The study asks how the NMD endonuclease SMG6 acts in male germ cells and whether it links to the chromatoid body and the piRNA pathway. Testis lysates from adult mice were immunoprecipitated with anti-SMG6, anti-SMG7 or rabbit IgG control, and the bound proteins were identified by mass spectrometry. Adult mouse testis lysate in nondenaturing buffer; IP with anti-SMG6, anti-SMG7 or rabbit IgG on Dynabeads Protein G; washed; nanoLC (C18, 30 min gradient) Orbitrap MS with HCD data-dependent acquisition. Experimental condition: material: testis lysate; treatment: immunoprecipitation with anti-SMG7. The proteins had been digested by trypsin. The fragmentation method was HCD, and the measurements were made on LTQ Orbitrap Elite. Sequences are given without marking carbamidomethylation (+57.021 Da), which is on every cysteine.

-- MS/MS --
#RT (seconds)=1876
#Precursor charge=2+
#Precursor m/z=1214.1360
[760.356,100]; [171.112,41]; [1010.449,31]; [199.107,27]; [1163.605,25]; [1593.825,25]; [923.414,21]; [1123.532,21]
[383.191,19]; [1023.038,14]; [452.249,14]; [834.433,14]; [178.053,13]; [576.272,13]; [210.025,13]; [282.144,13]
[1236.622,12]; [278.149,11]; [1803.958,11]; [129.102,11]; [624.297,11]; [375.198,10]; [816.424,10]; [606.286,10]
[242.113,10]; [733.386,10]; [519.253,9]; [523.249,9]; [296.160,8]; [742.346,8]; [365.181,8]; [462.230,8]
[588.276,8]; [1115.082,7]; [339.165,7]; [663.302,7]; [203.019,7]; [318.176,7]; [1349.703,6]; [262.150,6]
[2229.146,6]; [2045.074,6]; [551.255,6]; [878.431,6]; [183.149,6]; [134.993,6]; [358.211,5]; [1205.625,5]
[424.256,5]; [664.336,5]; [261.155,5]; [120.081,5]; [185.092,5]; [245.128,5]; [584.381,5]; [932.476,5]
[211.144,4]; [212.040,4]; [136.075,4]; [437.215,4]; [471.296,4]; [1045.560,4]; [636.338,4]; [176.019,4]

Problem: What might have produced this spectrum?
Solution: TPPSPGSPLPFLLLSYPSGGSGGGGK
How sure: 99%
Competing matches: n/a

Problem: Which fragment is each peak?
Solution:
  760.356 y(10)
  171.112 a(2)
  1010.449 y(12)
  199.107 b(2)
  1163.605 y(25)(2+)
  1593.825 y(17)
  923.414 y(11)
  1123.532 y(13)
  383.191 b(4)
  1023.038 y(22)(2+)
  452.249 PGSPL internal
  834.433 b(9)
  576.272 y(8)
  282.144 PPS internal
  1236.622 y(14)
  278.149 b(3)-18
  1803.958 y(19)
  129.102 y(1)-18
  624.297 b(7)
  375.198 y(5)
  816.424 b(9)-18
  606.286 b(7)-18
  242.113 SPG internal
  519.253 y(7)
  523.249 PPSPGS internal
  296.160 b(3)
  742.346 y(10)-18
  365.181 b(4)-18
  462.230 y(6)
  1115.082 y(24)(2+)
  339.165 PSPG internal
  663.302 y(9)
  318.176 y(4)
  1349.703 y(15)
  2229.146 y(24)
  2045.074 y(22)
  183.149 PL-28 internal
  358.211 LPF internal
  1205.625 p-17(2+)
  261.155 y(3)
  120.081 imm F
  185.092 PS internal
  245.128 PF internal
  584.381 PFLLL internal
  211.144 PL internal
  136.075 imm Y
  471.296 LPFL internal